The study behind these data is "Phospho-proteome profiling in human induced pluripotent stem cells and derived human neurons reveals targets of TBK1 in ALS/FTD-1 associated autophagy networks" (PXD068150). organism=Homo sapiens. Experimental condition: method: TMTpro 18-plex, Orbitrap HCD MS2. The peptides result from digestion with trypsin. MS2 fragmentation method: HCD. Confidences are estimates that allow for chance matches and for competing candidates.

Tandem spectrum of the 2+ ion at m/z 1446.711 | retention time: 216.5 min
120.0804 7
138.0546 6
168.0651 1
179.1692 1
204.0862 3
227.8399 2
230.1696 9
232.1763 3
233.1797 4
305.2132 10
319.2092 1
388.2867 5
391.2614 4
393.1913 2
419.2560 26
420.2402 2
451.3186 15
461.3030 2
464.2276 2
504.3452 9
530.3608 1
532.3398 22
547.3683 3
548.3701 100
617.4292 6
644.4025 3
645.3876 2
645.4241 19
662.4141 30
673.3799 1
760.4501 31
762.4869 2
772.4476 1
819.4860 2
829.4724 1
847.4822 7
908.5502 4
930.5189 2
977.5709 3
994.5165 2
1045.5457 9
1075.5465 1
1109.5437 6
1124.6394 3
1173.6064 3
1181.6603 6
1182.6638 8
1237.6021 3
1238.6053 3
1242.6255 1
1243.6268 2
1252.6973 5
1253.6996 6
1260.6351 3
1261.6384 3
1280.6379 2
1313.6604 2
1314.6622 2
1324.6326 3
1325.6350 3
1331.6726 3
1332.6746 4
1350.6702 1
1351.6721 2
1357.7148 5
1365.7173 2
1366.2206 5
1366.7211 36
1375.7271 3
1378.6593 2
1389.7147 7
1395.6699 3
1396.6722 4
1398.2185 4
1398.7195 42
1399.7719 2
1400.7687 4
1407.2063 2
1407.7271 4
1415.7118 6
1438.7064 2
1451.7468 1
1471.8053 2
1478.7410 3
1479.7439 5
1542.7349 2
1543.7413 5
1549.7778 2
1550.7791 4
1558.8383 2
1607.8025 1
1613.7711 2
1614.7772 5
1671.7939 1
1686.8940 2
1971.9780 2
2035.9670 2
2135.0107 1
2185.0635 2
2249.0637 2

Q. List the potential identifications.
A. (+304.21)-NLIDSM(+15.99)DQSAFAGFS(+79.97)FVNPK(+304.21)
Chance of being right: 0.99

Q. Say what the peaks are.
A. 451.3186 = y1 +K(+304.21); 548.3701 = y2 +P; 662.4141 = y3 +N; 908.5502 = y5 +FV; 1075.5465 = y6 +S(+79.97); 1350.6702 = y9 +AGF; 419.2560 = b1 +(+304.21)-N; 532.3398 = b2 +L; 645.4241 = b3 +I; 760.4501 = b4 +D; 847.4822 = b5 +S; 994.5165 = b6 +M(+15.99); 1109.5437 = b7 +D; 1237.6021 = b8 +Q; 1324.6326 = b9 +S; 1395.6699 = b10 +A; 1542.7349 = b11 +F; 1613.7711 = b12 +A; 530.3608 = y2-H2O; 644.4025 = y3-H2O; 645.3876 = y3-NH3; 977.5709 = y6-H3PO4; 1124.6394 = y7-H3PO4; 1181.6603 = y8-H3PO4; 1252.6973 = y9-H3PO4; 1332.6746 = y9-H2O; 1399.7719 = y10-H3PO4; 1479.7439 = y10-H2O; 1550.7791 = y11-H2O; 829.4724 = b5-H2O; 930.5189 = b6-CH4SO; 1045.5457 = b7-CH4SO; 1173.6064 = b8-CH4SO; 1260.6351 = b9-CH4SO; 1331.6726 = b10-CH4SO; 1478.7410 = b11-CH4SO; 1549.7778 = b12-CH4SO; 391.2614 = a1; 504.3452 = a2; 617.4292 = a3; 819.4860 = a5; 120.0804 = immonium F; 305.2132 = tag ion; 1182.6638 = y8-H3PO4 isotope; 1238.6053 = b8 isotope; 1253.6996 = y9-H3PO4 isotope; 1261.6384 = b9-CH4SO isotope; 1325.6350 = b9 isotope; 1351.6721 = y9 isotope; 1396.6722 = b10 isotope

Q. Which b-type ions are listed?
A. b1, b2, b3, b4, b5, b6, b7, b8, b9, b10, b11 and b12.